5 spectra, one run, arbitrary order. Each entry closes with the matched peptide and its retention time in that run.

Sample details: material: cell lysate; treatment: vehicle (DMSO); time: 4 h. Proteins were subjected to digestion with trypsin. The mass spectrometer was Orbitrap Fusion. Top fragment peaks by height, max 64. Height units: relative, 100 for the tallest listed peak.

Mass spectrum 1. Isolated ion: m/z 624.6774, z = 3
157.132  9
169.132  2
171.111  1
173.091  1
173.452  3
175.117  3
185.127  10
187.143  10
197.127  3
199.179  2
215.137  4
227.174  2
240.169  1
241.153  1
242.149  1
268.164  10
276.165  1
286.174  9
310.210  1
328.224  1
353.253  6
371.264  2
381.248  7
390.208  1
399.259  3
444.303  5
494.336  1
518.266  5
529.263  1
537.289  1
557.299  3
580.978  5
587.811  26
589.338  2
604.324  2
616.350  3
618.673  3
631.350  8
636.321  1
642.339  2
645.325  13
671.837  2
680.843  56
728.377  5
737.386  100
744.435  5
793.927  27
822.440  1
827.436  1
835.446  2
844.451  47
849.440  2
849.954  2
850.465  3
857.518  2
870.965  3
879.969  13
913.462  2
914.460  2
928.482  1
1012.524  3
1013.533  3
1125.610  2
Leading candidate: LATIIADTQTVEGDLRR
Reliability: 0.99
Annotated peaks: 157.13 -> a2, 173.09 -> AT internal, 175.12 -> y1, 185.13 -> b2, 187.14 -> TI-28 internal, 197.13 -> TI-18 internal, 199.18 -> II-28 internal, 215.14 -> TI internal, 227.17 -> II internal, 268.16 -> b3-18, 286.17 -> b3, 310.21 -> TII-18 internal, 328.22 -> TII internal, 371.26 -> a4, 381.25 -> b4-18, 399.26 -> b4, 444.30 -> y3, 494.34 -> b5-18, 537.29 -> y9^2+, 587.81 -> y10^2+, 616.35 -> y5, 618.67 -> prec-18^3+, 636.32 -> y11-18^2+, 645.33 -> y11^2+, 671.84 -> y12-18^2+, 680.84 -> y12^2+, 737.39 -> y13^2+, 793.93 -> y14^2+, 827.44 -> y7-17, 835.45 -> y15-18^2+, 870.97 -> y16-18^2+, 879.97 -> y16^2+, 928.48 -> y8-17
Likely also present: VAAELKDGEVLLLQNTR, charge 3, m/z 623.69; its peaks: 171.11 -> b2, 242.15 -> b3, 276.17 -> y2, 390.21 -> y3, 518.27 -> y4, 631.35 -> y5, 744.44 -> y6, 857.52 -> y7, 913.46 -> b9, 1012.52 -> b10, 1125.61 -> b11
Recorded at 99.2 min

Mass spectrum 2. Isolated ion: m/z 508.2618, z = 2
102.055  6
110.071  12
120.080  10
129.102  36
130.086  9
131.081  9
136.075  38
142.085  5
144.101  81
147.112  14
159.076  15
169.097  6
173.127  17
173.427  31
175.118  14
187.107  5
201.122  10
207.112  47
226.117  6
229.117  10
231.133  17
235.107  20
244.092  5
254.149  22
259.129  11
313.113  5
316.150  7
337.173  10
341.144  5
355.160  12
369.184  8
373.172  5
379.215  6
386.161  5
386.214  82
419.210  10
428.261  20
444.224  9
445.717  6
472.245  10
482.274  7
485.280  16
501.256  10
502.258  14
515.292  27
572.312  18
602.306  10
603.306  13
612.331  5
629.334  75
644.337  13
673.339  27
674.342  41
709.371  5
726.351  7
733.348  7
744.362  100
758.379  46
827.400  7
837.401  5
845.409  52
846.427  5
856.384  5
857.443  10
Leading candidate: ASIDGSVPGGR
Reliability: 0.99
Annotated peaks: 131.08 -> a2, 159.08 -> b2, 175.12 -> y1, 254.15 -> b3-18, 316.15 -> SID internal, 373.17 -> SIDG internal, 386.21 -> y4, 485.28 -> y5, 572.31 -> y6, 629.33 -> y7, 726.35 -> y8-18, 744.36 -> y8, 857.44 -> y9
Recorded at 49.9 min

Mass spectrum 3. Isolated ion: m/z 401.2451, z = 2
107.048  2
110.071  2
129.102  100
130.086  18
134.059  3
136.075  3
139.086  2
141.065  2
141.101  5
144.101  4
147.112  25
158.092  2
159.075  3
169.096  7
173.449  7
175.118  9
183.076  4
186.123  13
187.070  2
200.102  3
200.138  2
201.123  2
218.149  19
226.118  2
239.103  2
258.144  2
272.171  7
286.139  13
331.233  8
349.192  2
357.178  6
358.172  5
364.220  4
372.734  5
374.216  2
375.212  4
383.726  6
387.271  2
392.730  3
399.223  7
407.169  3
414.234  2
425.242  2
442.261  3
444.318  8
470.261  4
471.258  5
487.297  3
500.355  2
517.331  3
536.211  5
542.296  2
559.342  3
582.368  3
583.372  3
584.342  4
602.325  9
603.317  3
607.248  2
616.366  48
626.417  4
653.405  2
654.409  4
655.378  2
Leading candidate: GKGDILAK
Reliability: 0.99
Annotated peaks: 129.10 -> y1-18, 130.09 -> y1-17, 147.11 -> y1, 169.10 -> b2-17, 186.12 -> b2, 200.14 -> y2-18, 201.12 -> y2-17, 218.15 -> y2, 226.12 -> b3-17, 286.14 -> GDI internal, 331.23 -> y3, 358.17 -> b4, 364.22 -> y7-17^2+, 372.73 -> y7^2+, 392.73 -> prec-17^2+, 399.22 -> GDIL internal, 414.23 -> KGDI internal, 444.32 -> y4, 471.26 -> b5, 559.34 -> y5, 584.34 -> b6, 616.37 -> y6, 655.38 -> b7
Recorded at 29.2 min

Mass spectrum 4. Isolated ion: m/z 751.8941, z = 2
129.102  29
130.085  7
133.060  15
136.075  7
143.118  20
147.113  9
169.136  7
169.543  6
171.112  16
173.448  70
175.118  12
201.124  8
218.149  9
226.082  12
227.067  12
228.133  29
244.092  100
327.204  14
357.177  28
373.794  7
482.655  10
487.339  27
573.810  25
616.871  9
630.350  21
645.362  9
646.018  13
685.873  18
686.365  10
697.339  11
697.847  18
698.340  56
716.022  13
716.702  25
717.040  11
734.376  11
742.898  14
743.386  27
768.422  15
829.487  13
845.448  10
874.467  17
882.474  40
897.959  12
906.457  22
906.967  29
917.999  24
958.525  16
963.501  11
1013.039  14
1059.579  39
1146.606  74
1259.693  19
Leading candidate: DQLSTENLDALKR
Reliability: 0.99
Annotated peaks: 175.12 -> y1, 201.12 -> LS internal, 226.08 -> b2-18, 227.07 -> b2-17, 228.13 -> NL internal, 244.09 -> b2, 357.18 -> b3, 487.34 -> y4, 573.81 -> y10^2+, 630.35 -> y11^2+, 685.87 -> y12-17^2+, 743.39 -> prec-17^2+, 829.49 -> y7, 958.53 -> y8, 1059.58 -> y9, 1146.61 -> y10, 1259.69 -> y11
Recorded at 75.3 min

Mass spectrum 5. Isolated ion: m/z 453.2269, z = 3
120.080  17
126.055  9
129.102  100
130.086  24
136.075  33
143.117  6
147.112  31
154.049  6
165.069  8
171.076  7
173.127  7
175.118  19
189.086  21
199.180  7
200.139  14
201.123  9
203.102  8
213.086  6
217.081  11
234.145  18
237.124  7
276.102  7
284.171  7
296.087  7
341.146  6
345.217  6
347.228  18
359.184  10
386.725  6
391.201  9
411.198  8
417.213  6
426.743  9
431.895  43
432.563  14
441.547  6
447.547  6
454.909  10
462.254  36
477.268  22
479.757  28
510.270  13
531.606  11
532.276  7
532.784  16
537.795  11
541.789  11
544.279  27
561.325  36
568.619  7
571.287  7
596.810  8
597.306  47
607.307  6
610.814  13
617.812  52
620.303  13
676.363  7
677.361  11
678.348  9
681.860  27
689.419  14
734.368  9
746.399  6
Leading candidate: M[Oxidation]QETYKVDLSK
Reliability: 0.99
Annotated peaks: 129.10 -> y1-18, 130.09 -> y1-17, 136.08 -> Imm-Y, 147.11 -> y1, 234.15 -> y2, 276.10 -> b2, 341.15 -> b3-64, 345.22 -> y6^2+, 347.23 -> y3, 426.74 -> y7^2+, 431.90 -> prec-64^3+, 447.55 -> prec-17^3+, 462.25 -> y4, 477.27 -> y8^2+, 532.78 -> y9-18^2+, 541.79 -> y9^2+, 561.33 -> y5, 596.81 -> y10-18^2+, 597.31 -> y10-17^2+, 689.42 -> y6
Recorded at 53.4 min